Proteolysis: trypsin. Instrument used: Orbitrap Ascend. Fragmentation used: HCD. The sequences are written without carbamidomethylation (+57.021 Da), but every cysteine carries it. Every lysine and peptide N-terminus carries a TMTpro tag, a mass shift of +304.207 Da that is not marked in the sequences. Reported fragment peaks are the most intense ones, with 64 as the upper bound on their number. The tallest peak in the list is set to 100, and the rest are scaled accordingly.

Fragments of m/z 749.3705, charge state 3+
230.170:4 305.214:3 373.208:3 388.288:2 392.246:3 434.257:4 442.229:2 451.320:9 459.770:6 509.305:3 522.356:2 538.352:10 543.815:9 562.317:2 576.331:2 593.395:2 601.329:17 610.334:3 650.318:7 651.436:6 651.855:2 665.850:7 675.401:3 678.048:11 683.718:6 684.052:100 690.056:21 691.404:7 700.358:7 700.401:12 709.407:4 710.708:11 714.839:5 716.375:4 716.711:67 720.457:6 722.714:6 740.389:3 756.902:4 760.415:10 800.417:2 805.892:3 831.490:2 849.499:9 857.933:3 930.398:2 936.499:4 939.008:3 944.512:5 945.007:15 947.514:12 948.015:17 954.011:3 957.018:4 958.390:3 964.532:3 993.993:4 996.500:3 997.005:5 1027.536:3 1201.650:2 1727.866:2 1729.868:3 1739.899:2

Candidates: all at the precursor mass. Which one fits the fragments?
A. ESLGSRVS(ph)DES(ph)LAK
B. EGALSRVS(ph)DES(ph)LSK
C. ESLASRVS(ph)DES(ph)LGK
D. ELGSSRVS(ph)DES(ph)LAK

B
b and y ion matches: 4 for A, 10 for B, 2 for C and 4 for D.

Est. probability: 0.95
Peak assignments: {"451.320": "y1", "538.352": "y2", "651.436": "y3", "434.257": "b1", "562.317": "b3", "675.401": "b4", "459.770": "b6++", "509.305": "b7++", "650.318": "b9++", "714.839": "b10++", "720.457": "y4-H3PO4", "800.417": "y4-H2O", "849.499": "y5-H3PO4", "964.532": "y6-H3PO4", "857.933": "y13-H3PO4++", "543.815": "b8-H3PO4++", "1201.650": "b9-H3PO4", "601.329": "b9-H3PO4++", "665.850": "b10-H3PO4++", "805.892": "b12-H3PO4++", "716.711": "parent-H3PO4+++", "305.214": "intact tag"}